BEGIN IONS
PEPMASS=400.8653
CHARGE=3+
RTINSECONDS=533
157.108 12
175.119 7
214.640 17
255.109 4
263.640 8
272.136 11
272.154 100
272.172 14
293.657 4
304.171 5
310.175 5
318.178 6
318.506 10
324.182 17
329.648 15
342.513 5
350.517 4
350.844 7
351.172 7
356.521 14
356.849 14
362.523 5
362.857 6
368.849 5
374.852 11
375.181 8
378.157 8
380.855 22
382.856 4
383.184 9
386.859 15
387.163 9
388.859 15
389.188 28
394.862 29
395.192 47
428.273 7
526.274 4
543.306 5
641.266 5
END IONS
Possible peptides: {"DDRRDDRPR": "99%"}
PTMs: none
Molecular formula: C45H77N21O18
Theoretical neutral mass: 1199.5755 Da
Precursor error: -1.2 ppm
Explained intensity: 62%
Bonds covered: 8 of 8
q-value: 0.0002
Protein match: Eukaryotic translation initiation factor 3 subunit A (LOC113502878, A0A7E5WI27)
Residues: 998-1006
Taxon: Trichoplusia ni
Measured neutral mass: 1199.574 Da
Stretches of unproven order: none
Annotated peaks:
272.154: y4++
395.192: prec-NH3+++
394.862: prec-H2O+++
214.640: y3++
324.182: y7+++
329.648: b5++
272.172: y2
157.108: y1-H2O
272.136: b4++
387.163: b3
378.157: b6-H2O++
263.640: y4-NH3++
428.273: y3
175.119: y1
362.857: y8+++ M+1
641.266: b5-NH3
362.523: y8+++
543.306: y4
526.274: y4-NH3

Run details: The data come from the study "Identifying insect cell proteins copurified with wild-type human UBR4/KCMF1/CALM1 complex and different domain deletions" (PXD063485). This sample is of Trichoplusia ni origin. The sample: strain: High Five cells; material: purified recombinant human UBR4/KCMF1/CALM1 complex with copurified insect proteins; extract: HisTrap affinity and size-exclusion purification. Digested with Asp-N. Data were collected with HCD fragmentation on Orbitrap Exploris 480.